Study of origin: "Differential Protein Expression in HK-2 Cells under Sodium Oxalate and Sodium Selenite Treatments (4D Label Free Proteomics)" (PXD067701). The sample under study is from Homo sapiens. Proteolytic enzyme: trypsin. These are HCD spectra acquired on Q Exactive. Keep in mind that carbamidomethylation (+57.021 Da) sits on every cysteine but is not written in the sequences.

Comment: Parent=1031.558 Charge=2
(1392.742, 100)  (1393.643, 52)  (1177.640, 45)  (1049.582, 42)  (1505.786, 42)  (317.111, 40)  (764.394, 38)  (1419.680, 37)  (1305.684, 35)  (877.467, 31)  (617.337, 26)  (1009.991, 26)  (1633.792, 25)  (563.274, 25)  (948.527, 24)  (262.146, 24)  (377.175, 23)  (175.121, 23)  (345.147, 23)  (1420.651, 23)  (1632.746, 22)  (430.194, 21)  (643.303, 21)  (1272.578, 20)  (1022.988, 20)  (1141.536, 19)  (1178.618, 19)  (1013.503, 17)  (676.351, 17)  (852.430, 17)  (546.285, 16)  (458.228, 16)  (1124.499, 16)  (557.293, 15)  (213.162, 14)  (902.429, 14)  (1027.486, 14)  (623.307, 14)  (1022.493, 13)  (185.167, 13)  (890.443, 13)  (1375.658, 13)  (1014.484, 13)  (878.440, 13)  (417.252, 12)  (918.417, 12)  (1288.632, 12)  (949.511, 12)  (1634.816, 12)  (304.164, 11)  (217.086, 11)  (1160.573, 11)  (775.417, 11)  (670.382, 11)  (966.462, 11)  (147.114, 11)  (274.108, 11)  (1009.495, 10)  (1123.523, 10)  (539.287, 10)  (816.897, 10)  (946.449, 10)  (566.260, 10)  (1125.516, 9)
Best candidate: VLSEQLSQQTALFAEIER (0.99)
Calculated monoisotopic mass: 2061.0742 Da
Bond coverage: 14 of 17
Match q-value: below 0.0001
Order taken from the database: V1-L2, S3-Q5
What each peak is:
y1 +R: 175.121
y2 +E: 304.164
y3 +I: 417.252
y4 +E: 546.285
y5 +A: 617.337
y6 +F: 764.394
y7 +L: 877.467
y8 +A: 948.527
y9 +T: 1049.582
y10 +Q: 1177.640
y11 +Q: 1305.684
y12 +S: 1392.742
y13 +L: 1505.786
b2 +VL: 213.162
b5 +SEQ: 557.293
b6 +L: 670.382
y10-NH3: 1160.573
y11-NH3: 1288.632
y12-NH3: 1375.658
b5-H2O: 539.287
a2: 185.167
internal LSEQ: 458.228